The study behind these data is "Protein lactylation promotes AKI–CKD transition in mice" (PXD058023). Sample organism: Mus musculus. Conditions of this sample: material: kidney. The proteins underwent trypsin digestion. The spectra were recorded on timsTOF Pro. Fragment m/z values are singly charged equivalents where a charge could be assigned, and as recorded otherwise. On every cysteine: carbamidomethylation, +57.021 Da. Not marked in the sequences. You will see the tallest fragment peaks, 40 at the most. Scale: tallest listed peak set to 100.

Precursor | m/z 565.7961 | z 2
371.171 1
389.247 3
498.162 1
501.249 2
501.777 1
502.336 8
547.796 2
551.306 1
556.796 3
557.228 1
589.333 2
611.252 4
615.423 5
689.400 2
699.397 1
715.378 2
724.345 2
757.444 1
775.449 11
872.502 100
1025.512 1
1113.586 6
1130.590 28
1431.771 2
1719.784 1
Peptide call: EEPCLLK[hydroxyisobutyryl]R
Certainty: good
Formula: C48H83N13O16S; Cleavages seen: 5 of 7; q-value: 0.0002; Neutral mass: 1129.578 Da; Residues the ladder does not order: K7-R8
Labelled peaks: y(6)+ (872.502); prec+ (1130.590); y(5)+ (775.449); y(3)+ (502.336); y(4)+ (615.423); b(5)-H2O+ (611.252); prec-H2O++ (556.796); y(2)+ (389.247); b(4)-H2O+ (498.162)